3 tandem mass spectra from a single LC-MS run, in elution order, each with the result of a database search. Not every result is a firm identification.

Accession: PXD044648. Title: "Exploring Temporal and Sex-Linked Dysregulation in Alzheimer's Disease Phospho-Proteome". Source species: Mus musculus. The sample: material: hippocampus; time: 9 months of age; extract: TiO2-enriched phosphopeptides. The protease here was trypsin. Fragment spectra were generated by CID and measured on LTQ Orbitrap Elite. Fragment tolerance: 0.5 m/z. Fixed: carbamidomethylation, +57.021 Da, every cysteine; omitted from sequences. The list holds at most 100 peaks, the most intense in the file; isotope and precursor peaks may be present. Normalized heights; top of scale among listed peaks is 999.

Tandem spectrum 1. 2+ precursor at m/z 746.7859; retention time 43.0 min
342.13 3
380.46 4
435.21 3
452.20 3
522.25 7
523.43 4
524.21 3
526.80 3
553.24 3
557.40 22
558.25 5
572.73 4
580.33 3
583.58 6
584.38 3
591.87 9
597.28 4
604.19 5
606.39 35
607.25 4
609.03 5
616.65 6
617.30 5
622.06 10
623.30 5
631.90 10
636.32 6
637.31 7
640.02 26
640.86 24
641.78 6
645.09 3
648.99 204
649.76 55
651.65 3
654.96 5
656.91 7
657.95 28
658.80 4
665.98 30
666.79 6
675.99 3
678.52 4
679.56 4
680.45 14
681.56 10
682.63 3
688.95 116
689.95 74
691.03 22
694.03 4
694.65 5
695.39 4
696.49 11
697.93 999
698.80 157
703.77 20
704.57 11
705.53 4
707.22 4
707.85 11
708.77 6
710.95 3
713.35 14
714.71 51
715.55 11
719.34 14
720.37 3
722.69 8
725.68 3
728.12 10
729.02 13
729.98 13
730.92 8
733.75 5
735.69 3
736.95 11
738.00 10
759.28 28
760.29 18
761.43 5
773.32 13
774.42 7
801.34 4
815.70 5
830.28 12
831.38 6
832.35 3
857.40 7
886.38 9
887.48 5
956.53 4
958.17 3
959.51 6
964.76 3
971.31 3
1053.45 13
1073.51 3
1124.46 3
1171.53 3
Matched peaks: 557.40 is y(10)-H3PO4^2+ | 606.39 is y(10)^2+ | 697.93 is prec-H3PO4^2+ | 759.28 is b(8)-H3PO4 | 760.29 is b(8)-H3PO4 13C
Best candidate: GGS[Phospho]SAS[Phospho]LHNSLM[Oxidation]R (tentative); GGS[Phospho]SASLHNS[Phospho]LM[Oxidation]R (doubtful); GGS[Phospho]S[Phospho]ASLHNSLM[Oxidation]R (doubtful)
These differ only in where the modification sits.

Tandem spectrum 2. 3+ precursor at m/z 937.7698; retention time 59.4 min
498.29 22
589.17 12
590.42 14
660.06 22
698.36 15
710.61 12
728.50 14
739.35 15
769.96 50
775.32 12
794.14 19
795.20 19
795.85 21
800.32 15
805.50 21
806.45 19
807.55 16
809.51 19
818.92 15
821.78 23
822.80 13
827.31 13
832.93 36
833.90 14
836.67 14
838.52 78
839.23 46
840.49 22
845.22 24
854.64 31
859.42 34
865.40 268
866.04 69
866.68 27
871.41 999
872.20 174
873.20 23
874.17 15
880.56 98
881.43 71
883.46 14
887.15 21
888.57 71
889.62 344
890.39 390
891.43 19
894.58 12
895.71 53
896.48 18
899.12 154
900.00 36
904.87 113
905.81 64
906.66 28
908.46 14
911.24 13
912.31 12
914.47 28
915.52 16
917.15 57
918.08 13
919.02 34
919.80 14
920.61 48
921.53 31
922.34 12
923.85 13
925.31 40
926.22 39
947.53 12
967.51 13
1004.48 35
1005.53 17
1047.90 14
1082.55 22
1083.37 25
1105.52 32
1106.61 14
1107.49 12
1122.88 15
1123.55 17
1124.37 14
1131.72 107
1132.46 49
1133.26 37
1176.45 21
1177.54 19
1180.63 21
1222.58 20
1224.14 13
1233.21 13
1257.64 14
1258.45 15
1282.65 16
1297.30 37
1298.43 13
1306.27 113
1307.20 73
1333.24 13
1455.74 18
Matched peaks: 865.40 is y(25)-H2O^3+ or y(25)-NH3^3+ | 871.41 is y(25)^3+ | 904.87 is b(17)^2+ | 1004.48 is y(10) | 1005.53 is y(10) 13C | 1082.55 is y(22)-H3PO4^2+ | 1105.52 is y(11) | 1106.61 is y(11) 13C | 1131.72 is y(22)^2+ | 1176.45 is y(12) | 1177.54 is y(12) 13C | 1306.27 is y(25)^2+
Best candidate: TVPAT[Phospho]PPRTGS[Phospho]PLTVATGNDQAATEAK (doubtful); TVPAT[Phospho]PPRTGSPLT[Phospho]VATGNDQAATEAK (doubtful); T[Phospho]VPATPPRTGS[Phospho]PLTVATGNDQAATEAK (doubtful); T[Phospho]VPATPPRTGSPLT[Phospho]VATGNDQAATEAK (doubtful)
These differ only in where the modification sits.

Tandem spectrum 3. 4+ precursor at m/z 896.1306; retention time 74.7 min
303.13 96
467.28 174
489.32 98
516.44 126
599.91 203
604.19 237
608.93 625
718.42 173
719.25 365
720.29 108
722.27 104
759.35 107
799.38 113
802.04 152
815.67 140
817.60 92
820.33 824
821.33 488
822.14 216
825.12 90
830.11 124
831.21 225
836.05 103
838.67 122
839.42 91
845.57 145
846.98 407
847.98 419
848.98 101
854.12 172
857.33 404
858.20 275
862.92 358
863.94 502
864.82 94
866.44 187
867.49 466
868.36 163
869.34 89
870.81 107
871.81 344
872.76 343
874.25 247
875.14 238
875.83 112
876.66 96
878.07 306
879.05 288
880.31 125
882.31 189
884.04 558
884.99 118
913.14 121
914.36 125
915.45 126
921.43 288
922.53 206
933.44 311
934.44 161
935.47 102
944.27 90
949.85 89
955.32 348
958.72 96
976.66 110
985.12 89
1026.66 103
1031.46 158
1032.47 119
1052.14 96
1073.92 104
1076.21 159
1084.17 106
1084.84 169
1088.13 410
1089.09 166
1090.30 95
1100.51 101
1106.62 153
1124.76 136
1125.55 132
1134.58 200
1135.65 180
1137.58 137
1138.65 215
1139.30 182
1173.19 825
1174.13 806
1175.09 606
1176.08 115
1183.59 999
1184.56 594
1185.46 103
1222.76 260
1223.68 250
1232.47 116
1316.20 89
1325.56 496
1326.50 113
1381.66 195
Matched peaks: 303.13 is y(2) | 489.32 is y(4) | 516.44 is b(9)^2+ | 604.19 is y(5) | 608.93 is y(10)^2+ | 719.25 is y(6) | 720.29 is y(6) 13C | 722.27 is b(6) | 820.33 is y(7) | 821.33 is y(7) 13C | 871.81 is prec-H3PO4^4+ | 874.25 is y(15)^2+ | 915.45 is y(8)-H2O or b(8)-NH3 | 933.44 is y(8) | 934.44 is y(8) 13C | 1031.46 is b(9) | 1032.47 is b(9) 13C | 1076.21 is b(19)^2+ | 1134.58 is b(21)-H3PO4^2+ | 1183.59 is b(21)^2+ | 1381.66 is b(24)^2+ or y(25)-H3PO4^2+
Best candidate: GKET[Phospho]PEPLVEEGPQS[Phospho]PEGESQPWLTDDADQR (fairly confident); GKET[Phospho]PEPLVEEGPQSPEGES[Phospho]QPWLTDDADQR (doubtful)
These differ only in where the modification sits.